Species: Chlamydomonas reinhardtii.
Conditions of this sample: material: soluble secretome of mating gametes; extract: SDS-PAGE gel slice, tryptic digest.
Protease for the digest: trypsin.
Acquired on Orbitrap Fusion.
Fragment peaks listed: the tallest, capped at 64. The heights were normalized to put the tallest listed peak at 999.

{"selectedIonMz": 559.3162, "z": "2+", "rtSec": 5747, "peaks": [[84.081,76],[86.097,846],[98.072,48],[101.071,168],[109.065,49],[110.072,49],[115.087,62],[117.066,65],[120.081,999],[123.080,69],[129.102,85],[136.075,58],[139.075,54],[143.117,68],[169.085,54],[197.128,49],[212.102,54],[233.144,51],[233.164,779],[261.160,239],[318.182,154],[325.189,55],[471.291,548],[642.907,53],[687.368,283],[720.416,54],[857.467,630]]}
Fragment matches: 471.291 -> y4, 687.368 -> y6 +SE, 857.467 -> y8 +GL, 261.160 -> b2 +FL, 318.182 -> b3 +G, 129.102 -> y1-H2O, 233.164 -> a2, 212.102 -> int. PN, 325.189 -> int. PNI, 84.081 -> immonium K-NH3, 86.097 -> immonium L/I, 120.081 -> immonium F
Leading candidate: FLGLSEPNIK 0.90
Modified residues: none | Chemical formula: C52H84N12O15 | Calculated mass: 1116.6179 Da | Bonds covered: 4 of 9 | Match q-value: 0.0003 | Taxon: Chlamydomonas reinhardtii | Measured neutral mass: 1116.618 Da